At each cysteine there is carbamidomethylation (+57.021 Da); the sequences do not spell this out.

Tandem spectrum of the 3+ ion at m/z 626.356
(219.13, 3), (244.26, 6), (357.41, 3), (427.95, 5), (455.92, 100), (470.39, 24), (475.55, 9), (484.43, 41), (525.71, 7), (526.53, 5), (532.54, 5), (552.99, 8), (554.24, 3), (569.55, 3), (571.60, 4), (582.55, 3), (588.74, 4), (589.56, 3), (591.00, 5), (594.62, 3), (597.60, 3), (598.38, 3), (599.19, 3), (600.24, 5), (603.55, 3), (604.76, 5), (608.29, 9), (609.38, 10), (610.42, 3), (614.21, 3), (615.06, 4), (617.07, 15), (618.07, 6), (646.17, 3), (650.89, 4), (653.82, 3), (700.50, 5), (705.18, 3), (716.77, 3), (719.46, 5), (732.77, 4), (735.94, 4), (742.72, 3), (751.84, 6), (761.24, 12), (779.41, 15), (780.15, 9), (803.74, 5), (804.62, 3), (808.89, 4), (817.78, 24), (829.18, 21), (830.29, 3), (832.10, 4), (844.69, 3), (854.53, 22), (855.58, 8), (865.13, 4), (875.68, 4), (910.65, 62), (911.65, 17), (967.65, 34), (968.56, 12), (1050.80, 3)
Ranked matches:
1. VRYSYAGGIPLETLIPK (0.99)
Modified residues: none | Chemical formula: C88H141N21O24 | Explained intensity: 65% | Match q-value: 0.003 | Protein match: Malate dehydrogenase (mdh, P49814) | Taxon: Bacillus subtilis | Measured neutral mass: 1876.046 Da | Termini: one end was not made by the enzyme | Residues whose order the peaks leave open: V1-A6, P10-L11, P16-K17
Fragment annotation:
(219.13, 3) [unknown], (244.26, 6) [y2], (357.41, 3) [y3], (427.95, 5) [b8++], (455.92, 100) [y8++], (470.39, 24) [y4], (475.55, 9) [b9-H2O++], (484.43, 41) [b9++], (525.71, 7) [unknown], (526.53, 5) [unknown], (532.54, 5) [unknown], (552.99, 8) [unknown], (554.24, 3) [unknown], (569.55, 3) [y11++], (571.60, 4) [y5], (582.55, 3) [unknown], (588.74, 4) [unknown], (589.56, 3) [unknown], (591.00, 5) [unknown], (594.62, 3) [unknown], (597.60, 3) [unknown], (598.38, 3) [unknown], (599.19, 3) [unknown], (600.24, 5) [unknown], (603.55, 3) [unknown], (604.76, 5) [unknown], (608.29, 9) [unknown], (609.38, 10) [unknown], (610.42, 3) [unknown], (614.21, 3) [unknown], (615.06, 4) [unknown], (617.07, 15) [unknown], (618.07, 6) [unknown], (646.17, 3) [unknown], (650.89, 4) [unknown], (653.82, 3) [unknown], (700.50, 5) [y6], (705.18, 3) [unknown], (716.77, 3) [unknown], (719.46, 5) [unknown], (732.77, 4) [unknown], (735.94, 4) [unknown], (742.72, 3) [unknown], (751.84, 6) [unknown], (761.24, 12) [b14++], (779.41, 15) [b7-H2O], (780.15, 9) [unknown], (803.74, 5) [unknown], (804.62, 3) [unknown], (808.89, 4) [unknown], (817.78, 24) [b15++], (829.18, 21) [unknown], (830.29, 3) [unknown], (832.10, 4) [unknown], (844.69, 3) [unknown], (854.53, 22) [b8], (855.58, 8) [b8 13C], (865.13, 4) [unknown], (875.68, 4) [unknown], (910.65, 62) [y8], (911.65, 17) [y8 13C], (967.65, 34) [b9], (968.56, 12) [b9 13C], (1050.80, 3) [unknown]

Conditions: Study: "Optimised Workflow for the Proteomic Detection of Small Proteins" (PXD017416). Source species: Bacillus subtilis subsp. subtilis str. 168. Conditions of this sample: strain: 168 trp+; material: cells (intracellular proteins); extract: Lys-C digest; method: LTQ Orbitrap Elite, CID. The fragments were produced by CID. Fragment m/z values are accurate only to about 0.5.